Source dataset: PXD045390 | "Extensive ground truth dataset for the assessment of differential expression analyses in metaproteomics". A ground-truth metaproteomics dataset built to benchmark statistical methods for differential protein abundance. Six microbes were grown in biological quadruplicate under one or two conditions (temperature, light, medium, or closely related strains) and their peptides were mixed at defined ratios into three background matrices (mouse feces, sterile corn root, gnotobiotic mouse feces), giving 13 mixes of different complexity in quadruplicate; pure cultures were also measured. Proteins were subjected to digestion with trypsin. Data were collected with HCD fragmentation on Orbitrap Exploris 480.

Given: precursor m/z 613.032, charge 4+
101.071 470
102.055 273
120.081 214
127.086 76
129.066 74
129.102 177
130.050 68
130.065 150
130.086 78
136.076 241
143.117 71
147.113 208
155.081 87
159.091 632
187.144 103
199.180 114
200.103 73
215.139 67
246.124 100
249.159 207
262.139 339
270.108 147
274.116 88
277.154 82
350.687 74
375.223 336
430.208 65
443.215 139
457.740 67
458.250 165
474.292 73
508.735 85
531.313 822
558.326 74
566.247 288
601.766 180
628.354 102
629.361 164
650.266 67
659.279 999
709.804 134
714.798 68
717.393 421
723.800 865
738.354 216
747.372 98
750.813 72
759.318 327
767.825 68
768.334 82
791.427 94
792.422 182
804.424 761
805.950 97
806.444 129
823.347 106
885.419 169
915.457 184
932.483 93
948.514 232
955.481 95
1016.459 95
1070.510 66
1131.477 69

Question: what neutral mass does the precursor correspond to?
2448.099 Da = 4 × (m/z − 1.00728).

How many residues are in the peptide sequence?
21 residues in total.

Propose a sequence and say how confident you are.
- TLDRDHFMDADEAQSWGVIDK - 0.99

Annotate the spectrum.
* 101.071 = Q immonium
* 102.055 = E immonium
* 120.081 = F immonium
* 129.102 = y1-H2O
* 130.086 = y1-NH3
* 147.113 = y1
* 159.091 = W immonium
* 187.144 = a2
* 200.103 = internal-AQ
* 215.139 = b2
* 246.124 = internal-SW-CO
* 262.139 = y2
* 274.116 = internal-SW
* 350.687 = y6-NH3 2+
* 375.223 = y3
* 430.208 = internal-SWGV
* 443.215 = b7 2+
* 457.740 = y8-H2O 2+
* 474.292 = y4
* 508.735 = b8 2+
* 531.313 = y5
* 566.247 = b9 2+
* 601.766 = b10 2+
* 659.279 = b11 2+
* 714.798 = b12-H2O 2+
* 717.393 = y6
* 723.800 = b12 2+
* 738.354 = b6
* 750.813 = b13-NH3 2+
* 759.318 = b13 2+
* 768.334 = b20 3+
* 804.424 = y7
* 823.347 = b14 2+
* 885.419 = b7
* 915.457 = y8-NH3
* 932.483 = y8
* 1016.459 = b8
* 1131.477 = b9